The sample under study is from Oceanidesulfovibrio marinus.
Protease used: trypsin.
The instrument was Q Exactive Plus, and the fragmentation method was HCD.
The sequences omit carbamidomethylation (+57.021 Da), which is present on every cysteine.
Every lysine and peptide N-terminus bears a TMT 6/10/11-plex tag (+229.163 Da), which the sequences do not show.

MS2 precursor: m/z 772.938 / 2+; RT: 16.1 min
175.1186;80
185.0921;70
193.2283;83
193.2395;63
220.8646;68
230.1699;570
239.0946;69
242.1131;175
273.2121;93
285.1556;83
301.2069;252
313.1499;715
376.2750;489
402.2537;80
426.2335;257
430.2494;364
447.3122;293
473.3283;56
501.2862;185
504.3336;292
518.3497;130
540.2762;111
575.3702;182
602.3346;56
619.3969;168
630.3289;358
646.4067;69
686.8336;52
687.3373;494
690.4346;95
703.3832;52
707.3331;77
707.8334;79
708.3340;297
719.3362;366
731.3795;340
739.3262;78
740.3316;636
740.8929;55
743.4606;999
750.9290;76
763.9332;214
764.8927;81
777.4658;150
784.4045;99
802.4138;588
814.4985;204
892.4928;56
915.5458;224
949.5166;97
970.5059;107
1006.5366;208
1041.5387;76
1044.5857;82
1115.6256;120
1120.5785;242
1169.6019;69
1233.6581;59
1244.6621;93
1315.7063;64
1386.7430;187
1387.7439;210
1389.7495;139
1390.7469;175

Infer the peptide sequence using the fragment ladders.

Precursor m/z = 772.938, charge = 2+, neutral mass = 1543.861 Da.

The y ions, taken from the C-terminus, build up from water plus a proton (19.018):
y1 376.2750: +357.2572 = K(+229.16)
y2 447.3122: +71.0372 = A
y3 504.3336: +57.0214 = G
y4 575.3702: +71.0366 = A
y5 646.4067: +71.0365 = A
y6 743.4606: +97.0539 = P
y7 814.4985: +71.0379 = A
y8 915.5458: +101.0473 = T
y9 1044.5857: +129.0399 = E
y10 1115.6256: +71.0399 = A
y11 1244.6621: +129.0365 = E
The last y ion falls 300.21 short of MH+, which corresponds to A with the terminal +229.16

The b series is read from the N-terminus and starts from a proton (1.007):
b1 301.2069: +300.1996 = A with the terminal +229.16
b2 430.2494: +129.0425 = E
b3 501.2862: +71.0368 = A
b4 630.3289: +129.0427 = E
b5 731.3795: +101.0506 = T
b6 802.4138: +71.0343 = A
b8 970.5059: +168.0921 = perhaps A + P (order unknown)
b9 1041.5387: +71.0328 = A
b(n) 1169.6019: +128.0632 = perhaps Q, or A + G (order unknown)
Step from the last b ion to MH+ less water: 357.26 = K(+229.16)

This spectrum was matched to AEAETAPAAGAK, which has a computed mass of 1543.861 Da.

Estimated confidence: high, 99%
Peak labels: intact tag (230.1699), a(1) (273.2121), b(1) (301.2069), y(1) (376.2750), a(2) (402.2537), b(2) (430.2494), y(2) (447.3122), b(3) (501.2862), y(3) (504.3336), y(4) (575.3702), a(4) (602.3346), b(4) (630.3289), y(5) (646.4067), a(5) (703.3832), b(5) (731.3795), y(6) (743.4606), prec-H2O^2 (763.9332), b(6)-H2O (784.4045), b(6) (802.4138), y(7) (814.4985), y(8) (915.5458), b(8) (970.5059), b(9) (1041.5387), y(9) (1044.5857), y(10) (1115.6256), b(11) (1169.6019), y(11) (1244.6621)